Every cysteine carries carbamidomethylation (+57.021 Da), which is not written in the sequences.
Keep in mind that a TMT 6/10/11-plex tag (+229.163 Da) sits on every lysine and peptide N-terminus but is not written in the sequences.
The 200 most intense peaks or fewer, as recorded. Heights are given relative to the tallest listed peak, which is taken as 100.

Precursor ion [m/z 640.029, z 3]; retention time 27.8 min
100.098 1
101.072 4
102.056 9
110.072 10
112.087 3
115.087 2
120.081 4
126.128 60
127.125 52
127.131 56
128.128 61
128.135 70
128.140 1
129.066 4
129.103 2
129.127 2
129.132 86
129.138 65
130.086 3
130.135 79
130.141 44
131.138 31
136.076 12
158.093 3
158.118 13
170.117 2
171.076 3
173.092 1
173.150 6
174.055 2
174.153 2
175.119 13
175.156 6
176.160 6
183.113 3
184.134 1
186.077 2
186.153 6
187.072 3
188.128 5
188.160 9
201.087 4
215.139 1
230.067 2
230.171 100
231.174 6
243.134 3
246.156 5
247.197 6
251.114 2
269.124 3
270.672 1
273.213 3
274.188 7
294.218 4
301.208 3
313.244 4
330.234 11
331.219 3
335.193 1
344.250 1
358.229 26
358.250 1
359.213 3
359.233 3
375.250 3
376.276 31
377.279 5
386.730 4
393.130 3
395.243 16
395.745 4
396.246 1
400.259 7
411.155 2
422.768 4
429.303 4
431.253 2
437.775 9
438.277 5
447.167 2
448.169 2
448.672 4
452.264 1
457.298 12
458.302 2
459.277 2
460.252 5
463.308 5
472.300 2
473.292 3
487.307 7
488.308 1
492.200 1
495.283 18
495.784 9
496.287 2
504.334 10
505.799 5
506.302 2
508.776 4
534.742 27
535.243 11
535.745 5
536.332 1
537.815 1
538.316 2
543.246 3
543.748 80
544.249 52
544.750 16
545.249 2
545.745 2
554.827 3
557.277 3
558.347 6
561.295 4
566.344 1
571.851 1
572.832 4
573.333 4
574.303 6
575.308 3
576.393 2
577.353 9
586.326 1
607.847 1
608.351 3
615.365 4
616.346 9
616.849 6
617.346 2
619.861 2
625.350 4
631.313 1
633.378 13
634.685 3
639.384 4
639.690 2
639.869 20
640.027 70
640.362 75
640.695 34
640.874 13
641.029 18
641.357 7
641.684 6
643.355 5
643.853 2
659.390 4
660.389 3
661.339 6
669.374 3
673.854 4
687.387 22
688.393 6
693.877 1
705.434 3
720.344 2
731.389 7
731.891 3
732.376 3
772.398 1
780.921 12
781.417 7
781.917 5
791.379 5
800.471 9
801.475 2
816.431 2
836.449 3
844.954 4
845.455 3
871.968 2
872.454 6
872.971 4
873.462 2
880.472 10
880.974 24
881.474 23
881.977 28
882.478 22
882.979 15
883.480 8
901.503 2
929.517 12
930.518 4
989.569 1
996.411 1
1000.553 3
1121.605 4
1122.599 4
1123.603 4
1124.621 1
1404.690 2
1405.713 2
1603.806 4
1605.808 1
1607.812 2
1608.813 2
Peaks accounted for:
230.171 → tag ion
129.132 → reporter ion
130.135 → reporter ion
640.362 → p+++ 13C
128.135 → reporter ion
640.027 → p+++
129.138 → reporter ion
128.128 → reporter ion
126.128 → reporter ion
127.131 → reporter ion
127.125 → reporter ion
130.141 → reporter ion
640.695 → p+++ 13C2
131.138 → reporter ion
376.276 → y1
358.229 → b1
687.387 → b4
495.283 → y6++
641.029 → p+++ 13C3
395.243 → y4++
633.378 → y3
929.517 → b6
457.298 → b2
780.921 → y11++
330.234 → a1
504.334 → y2
616.346 → y8++
102.056 → imm(E)
495.784 → y6++ 13C
800.471 → b5
781.417 → y11++ 13C
487.307 → y2-NH3
731.389 → y10++
688.393 → b4 13C
558.347 → b3
616.849 → y8++ 13C
231.174 → tag ion 13C
643.355 → b9++
781.917 → y11++ 13C2
377.279 → y1 13C
930.518 → b6 13C
386.730 → y4-NH3++
395.745 → y4++ 13C
429.303 → a2
101.072 → imm(Q)
615.365 → y3-H2O
659.390 → a4
669.374 → b4-H2O
1000.553 → b7
359.233 → b1 13C
731.891 → y10++ 13C
660.389 → a4 13C
112.087 → imm(R-NH3)
901.503 → y5-NH3
801.475 → b5 13C
129.127 → reporter ion
617.346 → y8++ 13C2
496.287 → y6++ 13C2
643.853 → b9++ 13C
458.302 → b2 13C
488.308 → y2-NH3 13C
128.140 → reporter ion
396.246 → y4++ 13C2
Match: QVTELEAEREQK, secure, 99%
Chemical formula: C76[13C]8H142N20[15N]2O28; Calculated monoisotopic mass: 1917.0573 Da; Cleavages seen: 11 of 11; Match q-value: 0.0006; Protein match: TNFAIP3-interacting protein 1 (Tnip1, Q9WUU8); Location: 361-372; Protein's organism: Mus musculus; Neutral mass: 1917.065 Da; Order not fixed by the main ion series: none

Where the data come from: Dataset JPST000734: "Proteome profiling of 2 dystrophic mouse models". The sample was taken from Mus musculus. The sample: strain: C57BL/6 background; material: tibialis anterior muscle; health: mixed: healthy and Duchenne muscular dystrophy models; time: 16 weeks of age; multiplexed genotypes: wild type, mdx, mdx52 (3 mice each); fraction: IEF fraction 52. The peptides come from proteins digested with trypsin. The mass spectrometer used was Q Exactive, with HCD as the fragmentation method.